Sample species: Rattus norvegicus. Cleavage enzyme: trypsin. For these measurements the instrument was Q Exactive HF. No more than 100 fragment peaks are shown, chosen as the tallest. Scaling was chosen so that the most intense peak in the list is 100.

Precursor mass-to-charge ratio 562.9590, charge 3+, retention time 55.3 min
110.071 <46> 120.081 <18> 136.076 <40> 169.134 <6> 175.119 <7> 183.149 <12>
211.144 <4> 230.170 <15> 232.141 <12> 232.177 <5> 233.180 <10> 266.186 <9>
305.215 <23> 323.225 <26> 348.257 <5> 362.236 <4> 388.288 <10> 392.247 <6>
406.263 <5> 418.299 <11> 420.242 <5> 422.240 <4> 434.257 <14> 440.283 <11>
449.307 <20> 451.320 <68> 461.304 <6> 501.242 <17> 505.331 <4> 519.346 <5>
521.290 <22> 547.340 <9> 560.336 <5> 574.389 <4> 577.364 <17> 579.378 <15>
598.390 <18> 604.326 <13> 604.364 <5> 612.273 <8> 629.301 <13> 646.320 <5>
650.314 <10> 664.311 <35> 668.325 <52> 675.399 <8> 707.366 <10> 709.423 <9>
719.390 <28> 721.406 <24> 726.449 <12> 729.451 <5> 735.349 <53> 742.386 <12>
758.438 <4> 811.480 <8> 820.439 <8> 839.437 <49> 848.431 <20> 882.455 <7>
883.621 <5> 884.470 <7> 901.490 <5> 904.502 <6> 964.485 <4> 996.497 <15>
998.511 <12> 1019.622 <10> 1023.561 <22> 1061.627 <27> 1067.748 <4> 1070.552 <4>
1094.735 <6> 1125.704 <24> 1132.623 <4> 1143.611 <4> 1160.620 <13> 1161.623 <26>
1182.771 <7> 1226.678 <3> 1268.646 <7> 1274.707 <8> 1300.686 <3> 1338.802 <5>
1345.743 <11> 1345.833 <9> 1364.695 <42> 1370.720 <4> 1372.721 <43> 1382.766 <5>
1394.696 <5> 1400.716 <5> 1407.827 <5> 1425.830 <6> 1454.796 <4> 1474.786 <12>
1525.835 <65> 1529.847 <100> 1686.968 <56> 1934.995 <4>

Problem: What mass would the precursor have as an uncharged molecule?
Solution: Take the m/z, subtract 1.00728, multiply what remains by 3, and you get 1685.855 Da.

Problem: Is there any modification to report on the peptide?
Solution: Yes. Modification(s): a TMTpro tag on the N-terminus.

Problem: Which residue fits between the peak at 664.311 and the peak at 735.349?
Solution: Gap of 71.038 observed, consistent with residue mass 71.037 for alanine (A).

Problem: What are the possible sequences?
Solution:
1) (+304.21)-DEDALPLQGPDGR [0.99]

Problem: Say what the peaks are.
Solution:
ion	m/z
b4	735.349
y8	839.437
b3	664.311
whole tag	305.215
a2	521.290
y10	1023.561
b5	848.431
y5	501.242
y6	629.301
y2	232.141
y7	742.386
y6-NH3	612.273
a5	820.439
y1	175.119
a1	392.247
b1	420.242